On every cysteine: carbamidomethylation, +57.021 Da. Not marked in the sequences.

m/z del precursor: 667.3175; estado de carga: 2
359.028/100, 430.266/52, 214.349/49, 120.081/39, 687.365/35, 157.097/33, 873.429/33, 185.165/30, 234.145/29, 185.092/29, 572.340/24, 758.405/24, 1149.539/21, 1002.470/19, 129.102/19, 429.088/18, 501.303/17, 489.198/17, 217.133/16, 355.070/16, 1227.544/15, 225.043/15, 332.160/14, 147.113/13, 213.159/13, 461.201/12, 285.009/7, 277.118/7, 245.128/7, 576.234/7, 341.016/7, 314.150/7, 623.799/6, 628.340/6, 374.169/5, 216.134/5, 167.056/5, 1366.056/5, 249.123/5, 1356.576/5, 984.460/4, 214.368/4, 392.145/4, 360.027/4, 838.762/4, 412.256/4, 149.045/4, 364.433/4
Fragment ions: {"430.266": "y4", "120.081": "immonium F", "687.365": "y7", "157.097": "a2", "873.429": "y9", "234.145": "y2", "185.092": "b2", "572.340": "y6", "758.405": "y8", "1149.539": "y11", "1002.470": "y10", "129.102": "y1-H2O", "501.303": "y5", "489.198": "int. PFED", "217.133": "int. PF-CO", "332.160": "b3", "147.113": "y1", "461.201": "b4", "277.118": "int. FE", "245.128": "int. PF", "576.234": "b5", "314.150": "b3-H2O", "623.799": "y12++", "374.169": "int. PFE", "216.134": "y2-H2O", "249.123": "int. FE-CO", "984.460": "y10-H2O", "392.145": "int. FED", "412.256": "y4-H2O"}
Best match: SPFEDAN(+0.98)AAPVSK, 0.99
Modifications: deamidation on N7 | Calculated monoisotopic mass: 1332.6198 Da | Explained intensity: 62% | Bonds covered: 11 of 12

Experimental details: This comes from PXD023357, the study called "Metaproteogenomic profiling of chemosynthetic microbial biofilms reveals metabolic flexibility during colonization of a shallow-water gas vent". Conditions of this sample: organism: microbial mat metagenome (Epsilon- and Gammaproteobacteria); material: filamentous microbial biofilm; setting: shallow-water marine gas vent, about 3 m depth; extract: total protein, Laemmli buffer and urea, in-gel trypsin digest; method: label-free nanoLC-MS/MS, C18, Q Exactive HF, data-dependent acquisition. The peptides come from proteins digested with trypsin.